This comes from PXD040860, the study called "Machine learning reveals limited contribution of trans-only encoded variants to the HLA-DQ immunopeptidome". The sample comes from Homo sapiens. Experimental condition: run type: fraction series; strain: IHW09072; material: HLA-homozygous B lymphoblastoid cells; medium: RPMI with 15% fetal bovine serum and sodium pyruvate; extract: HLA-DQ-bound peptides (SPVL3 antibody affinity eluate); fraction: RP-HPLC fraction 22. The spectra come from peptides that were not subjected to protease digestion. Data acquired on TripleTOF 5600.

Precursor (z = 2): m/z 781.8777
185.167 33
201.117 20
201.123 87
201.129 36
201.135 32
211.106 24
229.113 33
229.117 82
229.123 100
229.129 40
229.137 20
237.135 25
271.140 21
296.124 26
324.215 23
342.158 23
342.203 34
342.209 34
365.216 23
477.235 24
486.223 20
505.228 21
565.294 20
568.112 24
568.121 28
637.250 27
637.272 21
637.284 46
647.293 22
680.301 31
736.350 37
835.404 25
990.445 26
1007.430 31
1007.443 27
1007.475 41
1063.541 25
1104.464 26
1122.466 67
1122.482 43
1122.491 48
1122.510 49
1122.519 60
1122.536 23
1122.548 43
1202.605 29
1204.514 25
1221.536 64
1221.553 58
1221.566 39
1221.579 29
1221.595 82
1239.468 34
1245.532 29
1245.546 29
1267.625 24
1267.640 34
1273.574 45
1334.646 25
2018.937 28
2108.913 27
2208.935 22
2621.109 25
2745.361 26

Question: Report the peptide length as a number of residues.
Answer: Number of residues: 14.

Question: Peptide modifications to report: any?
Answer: None.

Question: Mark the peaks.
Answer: 296.124: y2+, 637.272: y5+, 736.350: y6+, 835.404: y7+, 1007.443: y9+, 1122.482: y10+, 1221.553: y11+, 1334.646: y12+, 229.117: b2+, 342.203: b3+, 1063.541: b10+, 1267.625: b12+, 990.445: y9-NH3+, 1104.464: y10-H2O+, 1204.514: y11-NH3+, 211.106: b2-H2O+, 201.123: a2+, 342.158: internal-HGF

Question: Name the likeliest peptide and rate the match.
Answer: {"EVIVDGDVVHGFYN": 0.99}

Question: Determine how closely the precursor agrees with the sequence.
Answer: The calculated m/z equals 781.8779; accordingly, the error equals -0.3 ppm.